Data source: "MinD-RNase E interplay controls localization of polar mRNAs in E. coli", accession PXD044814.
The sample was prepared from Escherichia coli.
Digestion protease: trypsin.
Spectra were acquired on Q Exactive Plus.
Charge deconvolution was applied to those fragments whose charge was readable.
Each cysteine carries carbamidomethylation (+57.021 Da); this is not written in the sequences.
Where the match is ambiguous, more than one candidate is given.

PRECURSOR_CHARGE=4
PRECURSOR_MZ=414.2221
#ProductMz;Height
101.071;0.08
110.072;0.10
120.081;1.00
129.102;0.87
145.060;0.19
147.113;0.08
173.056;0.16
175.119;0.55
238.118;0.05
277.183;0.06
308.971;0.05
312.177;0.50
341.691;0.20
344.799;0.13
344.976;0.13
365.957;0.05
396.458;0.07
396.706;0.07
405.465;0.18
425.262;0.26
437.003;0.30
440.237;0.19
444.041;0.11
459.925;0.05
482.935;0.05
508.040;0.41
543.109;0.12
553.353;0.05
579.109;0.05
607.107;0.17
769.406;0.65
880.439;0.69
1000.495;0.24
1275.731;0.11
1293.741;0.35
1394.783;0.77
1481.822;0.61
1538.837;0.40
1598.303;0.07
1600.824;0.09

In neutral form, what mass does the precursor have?
First m/z − 1.00728, then × 4: 1652.859 Da.

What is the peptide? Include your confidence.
{"DGSTERINLDKIHR": "99%"}

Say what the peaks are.
y1 (175.119), y2 (312.177), y3 (425.262), y4 (553.353), y4²⁺ (277.183), y10 (1293.741), y11 (1394.783), y12 (1481.822), y13 (1538.837), b2 (173.056), y10-H2O (1275.731), a2 (145.060), imm(H) (110.072)

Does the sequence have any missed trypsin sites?
The chain stayed uncut after R6 and K11, which makes 2.